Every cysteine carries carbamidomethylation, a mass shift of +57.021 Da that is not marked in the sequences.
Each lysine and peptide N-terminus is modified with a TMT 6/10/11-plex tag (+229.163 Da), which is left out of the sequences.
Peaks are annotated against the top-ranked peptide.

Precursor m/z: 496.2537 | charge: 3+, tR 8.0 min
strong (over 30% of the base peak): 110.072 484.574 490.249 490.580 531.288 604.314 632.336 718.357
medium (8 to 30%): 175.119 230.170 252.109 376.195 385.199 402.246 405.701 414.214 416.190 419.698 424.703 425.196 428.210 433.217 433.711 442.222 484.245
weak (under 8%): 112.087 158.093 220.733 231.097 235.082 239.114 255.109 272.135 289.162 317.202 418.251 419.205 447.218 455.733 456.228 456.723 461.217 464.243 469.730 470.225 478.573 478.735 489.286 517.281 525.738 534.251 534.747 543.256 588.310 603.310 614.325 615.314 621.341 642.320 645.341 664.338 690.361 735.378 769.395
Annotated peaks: 110.072: immonium H; 112.087: immonium R-NH3; 158.093: y1-NH3; 175.119: y1; 230.170: cleaved tag; 231.097: internal TE; 239.114: internal HT; 252.109: internal NH; 272.135: y2-NH3; 289.162: y2; 317.202: b1; 376.195: y6-H2O++; 385.199: y6++; 402.246: y3; 418.251: b2; 419.205: b6-H2O++; 419.698: b6-NH3++; 428.210: b6++; 433.217: y7-H2O++; 433.711: y7-NH3++; 442.222: y7++; 469.730: b7-H2O++; 470.225: b7-NH3++; 478.735: b7++; 489.286: b3; 490.249: precursor-H2O+++; 490.580: precursor-NH3+++; 531.288: y4; 534.251: b8-H2O++; 534.747: b8-NH3++; 543.256: b8++; 604.314: b4; 614.325: y5-H2O; 615.314: y5-NH3; 632.336: y5; 690.361: a5; 718.357: b5; 769.395: y6
Rank 1: STADNHTELNR, 0.99
Theoretical neutral mass: 1485.7375 Da
Error: +1.2 ppm
Matched intensity: 77%
Bonds covered: 10 of 10
Neutral mass: 1485.739 Da
Residues whose order the peaks leave open: none

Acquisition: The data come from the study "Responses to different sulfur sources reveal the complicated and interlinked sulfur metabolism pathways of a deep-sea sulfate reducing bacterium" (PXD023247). The sample was sourced from Oceanidesulfovibrio marinus. Peptides were produced with trypsin as the protease. The instrument was Q Exactive Plus, and the fragmentation method was HCD.